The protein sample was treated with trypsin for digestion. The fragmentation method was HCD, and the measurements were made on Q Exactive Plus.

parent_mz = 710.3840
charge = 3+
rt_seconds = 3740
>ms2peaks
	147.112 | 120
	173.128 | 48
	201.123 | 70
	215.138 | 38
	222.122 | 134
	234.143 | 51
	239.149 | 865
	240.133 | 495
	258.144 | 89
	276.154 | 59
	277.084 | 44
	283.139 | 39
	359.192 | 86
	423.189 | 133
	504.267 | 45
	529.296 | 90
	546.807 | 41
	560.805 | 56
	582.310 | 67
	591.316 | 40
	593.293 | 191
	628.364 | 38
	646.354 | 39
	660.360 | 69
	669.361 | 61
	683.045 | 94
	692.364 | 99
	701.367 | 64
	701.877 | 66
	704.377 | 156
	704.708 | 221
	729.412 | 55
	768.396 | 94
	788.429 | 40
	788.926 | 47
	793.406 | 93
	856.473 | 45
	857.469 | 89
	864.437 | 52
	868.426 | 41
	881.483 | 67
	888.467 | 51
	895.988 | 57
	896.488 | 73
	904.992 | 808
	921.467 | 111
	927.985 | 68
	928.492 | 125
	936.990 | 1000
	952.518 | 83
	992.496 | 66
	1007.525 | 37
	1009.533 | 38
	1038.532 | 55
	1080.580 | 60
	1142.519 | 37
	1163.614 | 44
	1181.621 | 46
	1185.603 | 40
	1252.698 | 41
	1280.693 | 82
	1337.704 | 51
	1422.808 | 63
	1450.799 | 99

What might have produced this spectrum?
QKPGQSRLELAGATVGIM(+15.99)EK 0.99

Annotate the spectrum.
{"y1": 147.11, "y2": 276.15, "y3": 423.19, "y5": 593.29, "y6": 692.36, "y7": 793.41, "y8": 864.44, "y9": 921.47, "y10": 992.50, "y17(2+)": 888.47, "y18(2+)": 936.99, "y2-H2O": 258.14, "y3-CH4SO": 359.19, "y5-CH4SO": 529.30, "y6-CH4SO": 628.36, "y7-CH4SO": 729.41, "y9-CH4SO": 857.47, "y18-CH4SO(2+)": 904.99, "y18-H2O(2+)": 927.99, "b2-H2O": 239.15, "b2-NH3": 240.13, "b9-NH3": 1007.53, "b9-NH3(2+)": 504.27, "b10-NH3(2+)": 560.81, "b13-NH3(2+)": 660.36, "b16-H2O(2+)": 788.43, "b16-NH3(2+)": 788.93, "precursor-H2O(3+)": 704.38, "precursor-NH3(3+)": 704.71, "int TV-CO": 173.13, "int TV": 201.12, "int M(+15.99)E": 277.08, "int PGQ": 283.14, "y18-H2O(2+)+i": 928.49}